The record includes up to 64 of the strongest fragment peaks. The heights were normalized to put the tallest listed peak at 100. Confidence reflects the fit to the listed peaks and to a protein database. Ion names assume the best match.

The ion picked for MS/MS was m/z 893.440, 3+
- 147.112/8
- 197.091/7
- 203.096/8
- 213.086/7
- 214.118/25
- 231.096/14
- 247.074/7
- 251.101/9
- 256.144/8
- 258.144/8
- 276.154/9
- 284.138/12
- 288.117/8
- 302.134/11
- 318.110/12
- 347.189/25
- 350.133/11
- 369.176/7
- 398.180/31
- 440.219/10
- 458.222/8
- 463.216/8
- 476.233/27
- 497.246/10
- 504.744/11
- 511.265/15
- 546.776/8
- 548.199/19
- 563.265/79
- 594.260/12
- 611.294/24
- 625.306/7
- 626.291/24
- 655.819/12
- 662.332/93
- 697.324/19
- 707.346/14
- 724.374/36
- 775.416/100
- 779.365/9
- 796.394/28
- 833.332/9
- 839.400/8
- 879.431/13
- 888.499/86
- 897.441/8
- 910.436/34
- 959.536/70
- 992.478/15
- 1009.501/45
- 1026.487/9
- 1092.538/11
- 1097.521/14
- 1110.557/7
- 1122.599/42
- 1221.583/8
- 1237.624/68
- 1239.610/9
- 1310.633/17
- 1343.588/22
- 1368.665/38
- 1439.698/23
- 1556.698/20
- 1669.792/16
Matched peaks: 147.112 is y1, 197.091 is b2-17, 213.086 is int TE-18, 214.118 is b2, 231.096 is int TE, 247.074 is int MD, 256.144 is int PW-28, 258.144 is y2-18, 276.154 is y2, 284.138 is int PW, 288.117 is int SEA, 302.134 is int TEA, 318.110 is int AMD, 347.189 is y3, 350.133 is int DYA, 398.180 is int NPW, 458.222 is y4-18, 463.216 is int DYAL, 476.233 is y4, 497.246 is b4, 511.265 is int PWNI, 563.265 is y5, 594.260 is b5-17, 611.294 is b5, 626.291 is int PWNID, 662.332 is y6, 697.324 is int PWNIDA, 707.346 is b6-17, 724.374 is b6, 775.416 is y7, 839.400 is b7, 888.499 is y8, 910.436 is b8, 959.536 is y9, 992.478 is b9-17, 1009.501 is b9, 1092.538 is b10-18, 1110.557 is b10, 1122.599 is y10, 1221.583 is b11-18, 1237.624 is y11, 1310.633 is b12, 1368.665 is y12, 1439.698 is y13, 1556.698 is b14, 1669.792 is y15
Sequences that fit:
* VNPWNIDAVTEAMDYALIVSEAEK, very high
Mods: none
Share of listed intensity explained: 85%
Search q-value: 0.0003
From protein: Alpha,alpha-trehalose-phosphate synthase [UDP-forming] 5 (TPS5, O23617)
Location: 494-517
Species: Arabidopsis thaliana

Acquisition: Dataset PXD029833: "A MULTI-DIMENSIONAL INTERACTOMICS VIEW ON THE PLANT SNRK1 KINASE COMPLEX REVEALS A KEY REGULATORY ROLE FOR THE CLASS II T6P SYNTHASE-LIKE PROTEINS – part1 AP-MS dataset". Species sampled: Arabidopsis thaliana. The protease here was trypsin.